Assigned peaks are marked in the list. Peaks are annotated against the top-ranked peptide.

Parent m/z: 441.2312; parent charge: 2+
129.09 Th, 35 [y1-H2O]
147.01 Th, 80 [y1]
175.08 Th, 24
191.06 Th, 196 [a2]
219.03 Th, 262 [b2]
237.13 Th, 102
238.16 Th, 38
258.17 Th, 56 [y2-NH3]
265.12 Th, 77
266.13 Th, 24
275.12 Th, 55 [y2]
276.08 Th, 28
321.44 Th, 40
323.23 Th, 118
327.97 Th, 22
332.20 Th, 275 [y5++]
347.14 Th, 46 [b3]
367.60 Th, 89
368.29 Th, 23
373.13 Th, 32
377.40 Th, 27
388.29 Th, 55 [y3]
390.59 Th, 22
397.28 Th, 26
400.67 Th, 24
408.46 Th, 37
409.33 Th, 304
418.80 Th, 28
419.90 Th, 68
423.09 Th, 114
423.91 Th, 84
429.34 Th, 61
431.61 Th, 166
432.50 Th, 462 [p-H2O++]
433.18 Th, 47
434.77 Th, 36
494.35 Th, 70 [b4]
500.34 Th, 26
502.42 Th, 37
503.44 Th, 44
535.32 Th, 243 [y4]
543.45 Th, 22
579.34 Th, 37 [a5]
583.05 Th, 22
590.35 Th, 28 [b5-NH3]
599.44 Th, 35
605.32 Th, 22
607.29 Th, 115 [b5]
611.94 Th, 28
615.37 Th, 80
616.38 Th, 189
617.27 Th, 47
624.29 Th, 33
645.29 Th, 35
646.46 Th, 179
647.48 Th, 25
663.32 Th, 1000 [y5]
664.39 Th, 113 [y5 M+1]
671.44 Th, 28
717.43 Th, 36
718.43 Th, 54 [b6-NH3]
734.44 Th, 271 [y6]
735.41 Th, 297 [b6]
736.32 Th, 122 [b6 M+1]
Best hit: FAQM(+15.99)LQK (99%)
Modifications: oxidation on M4 | Monoisotopic mass: 880.4477 Da | Share of listed intensity explained: 60% | Bond coverage: 6 of 6 | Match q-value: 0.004 | Residues whose order the peaks leave open: none

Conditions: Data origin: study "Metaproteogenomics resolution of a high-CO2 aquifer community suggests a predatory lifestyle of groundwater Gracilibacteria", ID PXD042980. Digested with trypsin. The measurements used LTQ Orbitrap Elite as the mass spectrometer and CID for fragmentation. Fragment masses are of low resolution, good to about 0.5 m/z.